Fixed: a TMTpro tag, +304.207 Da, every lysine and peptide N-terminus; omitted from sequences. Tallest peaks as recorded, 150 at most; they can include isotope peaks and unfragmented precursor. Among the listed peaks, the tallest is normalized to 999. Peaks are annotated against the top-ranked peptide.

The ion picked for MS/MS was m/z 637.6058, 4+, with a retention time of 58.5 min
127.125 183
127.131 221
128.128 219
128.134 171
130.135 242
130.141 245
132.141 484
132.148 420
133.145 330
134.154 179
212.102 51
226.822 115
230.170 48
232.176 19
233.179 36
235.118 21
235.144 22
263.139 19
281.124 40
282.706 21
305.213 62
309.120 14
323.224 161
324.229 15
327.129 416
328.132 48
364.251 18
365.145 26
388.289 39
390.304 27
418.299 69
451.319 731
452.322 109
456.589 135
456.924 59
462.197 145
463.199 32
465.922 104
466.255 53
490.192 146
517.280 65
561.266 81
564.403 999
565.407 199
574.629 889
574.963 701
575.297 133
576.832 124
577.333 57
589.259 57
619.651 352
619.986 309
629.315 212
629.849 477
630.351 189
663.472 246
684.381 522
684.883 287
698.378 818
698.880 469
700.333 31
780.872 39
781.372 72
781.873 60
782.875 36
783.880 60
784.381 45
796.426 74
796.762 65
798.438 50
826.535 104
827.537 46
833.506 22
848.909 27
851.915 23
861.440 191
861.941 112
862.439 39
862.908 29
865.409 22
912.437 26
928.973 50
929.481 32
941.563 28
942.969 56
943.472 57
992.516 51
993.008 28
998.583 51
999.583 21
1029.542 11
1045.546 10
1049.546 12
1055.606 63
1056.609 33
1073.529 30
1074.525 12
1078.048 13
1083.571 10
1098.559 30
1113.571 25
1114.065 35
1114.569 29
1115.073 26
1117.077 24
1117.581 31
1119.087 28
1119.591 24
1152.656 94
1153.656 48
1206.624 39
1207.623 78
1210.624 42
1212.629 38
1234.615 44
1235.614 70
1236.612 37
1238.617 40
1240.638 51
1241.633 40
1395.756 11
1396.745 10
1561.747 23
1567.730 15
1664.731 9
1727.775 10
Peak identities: none
Ranked matches: unidentified

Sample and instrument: The protein sample was treated with trypsin for digestion. Which instrument? Orbitrap Fusion Lumos.